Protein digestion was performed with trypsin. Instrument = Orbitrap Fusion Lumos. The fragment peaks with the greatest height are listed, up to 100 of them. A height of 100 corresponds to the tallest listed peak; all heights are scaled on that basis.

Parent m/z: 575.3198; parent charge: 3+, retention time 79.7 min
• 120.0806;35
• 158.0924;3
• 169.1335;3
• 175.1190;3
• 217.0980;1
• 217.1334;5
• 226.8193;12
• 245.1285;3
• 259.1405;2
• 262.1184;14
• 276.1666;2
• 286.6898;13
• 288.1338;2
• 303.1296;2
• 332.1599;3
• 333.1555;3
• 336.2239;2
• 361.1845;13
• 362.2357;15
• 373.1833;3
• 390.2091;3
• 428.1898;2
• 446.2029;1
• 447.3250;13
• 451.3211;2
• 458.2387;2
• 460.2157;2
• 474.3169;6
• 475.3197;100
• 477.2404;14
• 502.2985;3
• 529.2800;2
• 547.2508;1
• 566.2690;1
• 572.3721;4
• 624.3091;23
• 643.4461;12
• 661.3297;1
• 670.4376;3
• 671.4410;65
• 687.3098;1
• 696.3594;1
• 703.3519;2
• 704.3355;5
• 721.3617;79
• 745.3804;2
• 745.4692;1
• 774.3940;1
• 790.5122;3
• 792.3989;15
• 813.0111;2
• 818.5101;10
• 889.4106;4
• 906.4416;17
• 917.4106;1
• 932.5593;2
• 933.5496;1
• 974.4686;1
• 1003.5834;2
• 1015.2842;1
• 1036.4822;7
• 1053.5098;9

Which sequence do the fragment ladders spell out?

The precursor's neutral mass is 1722.938 Da, given m/z 575.3198 and charge 3+.

Series: y; read from: C-terminus; start: water plus a proton (19.018):
y1 175.1190: +156.1012 = R
y2 276.1666: +101.0476 = T
y3 390.2091: +114.0425 = N
y4 477.2404: +87.0313 = S
y5 624.3091: +147.0687 = F
y6 721.3617: +97.0526 = P
y7 792.3989: +71.0372 = A
y8 906.4416: +114.0427 = N
y9 1053.5098: +147.0682 = F
What is left from the last y ion to MH+: 670.44 = a stretch of undetermined residues

b ions, from the N-terminus, starting at a proton (1.007):
b1 362.2357: +361.2284 = G with the terminal +304.21
b2 475.3197: +113.0840 = L/I
b3 572.3721: +97.0524 = P
b4 671.4410: +99.0689 = V
b5 818.5101: +147.0691 = F
b6 932.5593: +114.0492 = N
b7 1003.5834: +71.0241 = A

The match is [+304.2071]-GIPVFNAPFSNTR (calculated mass 1722.938 Da). The steps do not tell L from I, so the letters chosen there are not shown by the ladders.

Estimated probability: 99%
Identified fragments:
120.0806	imm F
158.0924	y1-NH3
175.1190	y1
217.1334	PF-CO internal
245.1285	PF internal
259.1405	y2-NH3
262.1184	FN internal
276.1666	y2
303.1296	SNT internal
332.1599	PFS internal
333.1555	FNA internal
361.1845	y6 2+
362.2357	b1
373.1833	y3-NH3
390.2091	y3
446.2029	PFSN internal
447.3250	a2
458.2387	PVFN internal
460.2157	y4-NH3
475.3197	b2
477.2404	y4
529.2800	PVFNA internal
547.2508	PFSNT internal
572.3721	b3
624.3091	y5
643.4461	a4
671.4410	b4
703.3519	y6-H2O
704.3355	y6-NH3
721.3617	y6
774.3940	y7-H2O
790.5122	a5
792.3989	y7
818.5101	b5
889.4106	y8-NH3
906.4416	y8
932.5593	b6
1003.5834	b7
1036.4822	y9-NH3
1053.5098	y9